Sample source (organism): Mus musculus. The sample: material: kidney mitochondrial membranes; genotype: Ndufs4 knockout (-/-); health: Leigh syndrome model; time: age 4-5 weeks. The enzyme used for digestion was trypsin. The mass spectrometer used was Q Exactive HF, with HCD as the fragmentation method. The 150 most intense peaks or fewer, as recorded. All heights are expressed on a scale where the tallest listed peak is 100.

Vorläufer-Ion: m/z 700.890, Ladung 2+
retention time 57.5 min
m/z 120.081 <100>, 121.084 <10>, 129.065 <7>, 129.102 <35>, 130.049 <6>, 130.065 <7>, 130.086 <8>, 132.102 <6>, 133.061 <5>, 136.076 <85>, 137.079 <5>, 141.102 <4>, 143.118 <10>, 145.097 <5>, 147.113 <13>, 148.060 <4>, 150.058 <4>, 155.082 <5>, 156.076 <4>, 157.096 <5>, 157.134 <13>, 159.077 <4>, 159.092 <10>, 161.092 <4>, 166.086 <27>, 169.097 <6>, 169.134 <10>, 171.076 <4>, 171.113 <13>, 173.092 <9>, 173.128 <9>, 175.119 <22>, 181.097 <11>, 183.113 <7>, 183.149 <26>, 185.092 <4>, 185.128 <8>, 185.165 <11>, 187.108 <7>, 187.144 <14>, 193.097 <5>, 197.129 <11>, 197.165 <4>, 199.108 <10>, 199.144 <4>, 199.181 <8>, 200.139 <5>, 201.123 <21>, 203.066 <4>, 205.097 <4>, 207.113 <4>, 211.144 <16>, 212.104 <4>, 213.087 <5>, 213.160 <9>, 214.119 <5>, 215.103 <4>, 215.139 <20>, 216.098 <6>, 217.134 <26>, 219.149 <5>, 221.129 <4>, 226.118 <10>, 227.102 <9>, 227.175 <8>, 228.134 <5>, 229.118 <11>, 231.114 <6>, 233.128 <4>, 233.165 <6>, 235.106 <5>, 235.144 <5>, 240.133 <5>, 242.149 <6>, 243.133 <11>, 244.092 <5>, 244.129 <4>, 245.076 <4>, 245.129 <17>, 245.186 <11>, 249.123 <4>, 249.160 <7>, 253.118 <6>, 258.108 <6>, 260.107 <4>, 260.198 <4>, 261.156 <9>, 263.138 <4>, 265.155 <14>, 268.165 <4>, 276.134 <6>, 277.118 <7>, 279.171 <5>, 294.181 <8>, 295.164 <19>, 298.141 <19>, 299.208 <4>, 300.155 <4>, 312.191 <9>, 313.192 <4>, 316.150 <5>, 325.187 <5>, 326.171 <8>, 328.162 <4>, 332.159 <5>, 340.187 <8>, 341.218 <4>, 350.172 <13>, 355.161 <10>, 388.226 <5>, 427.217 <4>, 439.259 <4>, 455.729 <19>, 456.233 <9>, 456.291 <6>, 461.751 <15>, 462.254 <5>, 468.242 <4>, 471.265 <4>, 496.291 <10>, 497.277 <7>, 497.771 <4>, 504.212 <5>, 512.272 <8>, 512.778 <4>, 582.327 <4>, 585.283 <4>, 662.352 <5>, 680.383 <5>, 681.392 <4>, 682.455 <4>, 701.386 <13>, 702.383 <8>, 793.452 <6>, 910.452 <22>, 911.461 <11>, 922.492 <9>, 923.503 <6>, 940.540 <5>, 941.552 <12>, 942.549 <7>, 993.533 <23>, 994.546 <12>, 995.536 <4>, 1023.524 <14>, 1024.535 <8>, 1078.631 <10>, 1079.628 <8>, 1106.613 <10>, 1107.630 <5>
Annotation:
- 132.10: y1 +L
- 295.16: y2 +Y
- 496.29: b4
- 793.45: b7 +PSL
- 922.49: b8 +E
- 461.75: b8 2+
- 993.53: b9 +A
- 497.28: b9 2+
- 1106.61: b10 +I
- 662.35: b6-H2O
- 388.23: b7-H2O 2+
- 136.08: imm. Y
- 137.08: imm. Y M+1
- 462.25: b8 2+ M+1
- 923.50: b8 M+1
Suggested sequence: REPIPSLEAIYL, probability 75%
Precursor neutral mass: 1399.765 Da